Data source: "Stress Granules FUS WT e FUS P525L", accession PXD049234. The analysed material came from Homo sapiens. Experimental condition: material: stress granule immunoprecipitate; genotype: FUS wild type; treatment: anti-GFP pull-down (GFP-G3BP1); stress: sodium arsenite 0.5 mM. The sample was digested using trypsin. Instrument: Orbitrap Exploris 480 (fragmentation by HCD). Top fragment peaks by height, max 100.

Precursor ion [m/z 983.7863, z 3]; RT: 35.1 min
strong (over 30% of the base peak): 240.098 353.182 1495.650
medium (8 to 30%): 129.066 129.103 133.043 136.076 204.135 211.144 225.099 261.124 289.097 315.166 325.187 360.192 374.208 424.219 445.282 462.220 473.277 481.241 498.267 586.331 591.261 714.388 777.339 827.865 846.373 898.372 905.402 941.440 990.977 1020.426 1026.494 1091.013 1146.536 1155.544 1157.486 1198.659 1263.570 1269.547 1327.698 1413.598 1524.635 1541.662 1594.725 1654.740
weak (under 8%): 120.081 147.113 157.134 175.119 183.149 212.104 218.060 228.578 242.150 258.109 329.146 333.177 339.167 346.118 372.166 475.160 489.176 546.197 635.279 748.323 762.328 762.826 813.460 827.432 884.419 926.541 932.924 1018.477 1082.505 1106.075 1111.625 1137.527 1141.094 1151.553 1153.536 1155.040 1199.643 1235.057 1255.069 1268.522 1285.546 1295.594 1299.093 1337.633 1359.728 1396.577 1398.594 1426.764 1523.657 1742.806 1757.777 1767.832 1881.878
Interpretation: (pyro)-QQLAGC(cam)QEAVNLLQQQHDQWEEEGK
P(correct): 99%
Not ruled out: n/a
Modifications: cyclisation to pyroglutamate on the N-terminus and carbamidomethylation on C6
Monoisotopic mass: 2948.3359 Da
Mass error: +0.4 ppm
Explained intensity: 58%
Backbone bonds with an ion: 23 of 24
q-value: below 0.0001
Organism: Homo sapiens
Fragment assignments: 129.066 (AG internal) | 129.103 (y1-H2O+) | 133.043 (immonium C(cam)) | 147.113 (y1+) | 204.135 (y2+) | 212.104 (a2+) | 218.060 (GC(cam) internal) | 240.098 (b2+) | 242.150 (QL internal) | 258.109 (QE internal) | 289.097 (C(cam)Q internal) | 315.166 (y3-H2O+) | 325.187 (a3+) | 329.146 (QEA internal) | 333.177 (y3+) | 346.118 (GC(cam)Q internal) | 353.182 (b3+) | 424.219 (b4+) | 462.220 (y4+) | 475.160 (GC(cam)QE internal) | 481.241 (b5+) | 489.176 (C(cam)QEA internal) | 498.267 (LQQQ internal) | 591.261 (y5+) | 762.328 (y12-H2O++) | 762.826 (y12-NH3++) | 777.339 (y6+) | 884.419 (y14++) | 898.372 (b8+) | 905.402 (y7+) | 932.924 (y15-NH3++) | 941.440 (y15++) | 990.977 (y16++) | 1020.426 (y8+) | 1026.494 (y17++) | 1082.505 (y18-NH3++) | 1091.013 (y18++) | 1146.536 (y19-NH3++) | 1155.040 (y19++) | 1155.544 (y19++ isotope) | 1157.486 (y9+) | 1235.057 (y20++) | 1263.570 (y21++) | 1268.522 (y10-NH3+) | 1285.546 (y10+) | 1295.594 (b12+) | 1299.093 (y22++) | 1396.577 (y11-NH3+) | 1413.598 (y11+) | 1523.657 (y12-H2O+) | 1524.635 (y12-NH3+) | 1541.662 (y12+) | 1654.740 (y13+) | 1767.832 (y14+) | 1881.878 (y15+)
Probable co-eluting peptide: LPYVPEPYYPESGWDR (2+), giving 175.119 (y1+) | 211.144 (b2+) | 374.208 (b3+) | 473.277 (b4+) | 846.373 (y7+) | 1269.547 (y10+) | 1398.594 (y11+) | 1495.650 (y12+) | 1594.725 (y13+) | 1757.777 (y14+)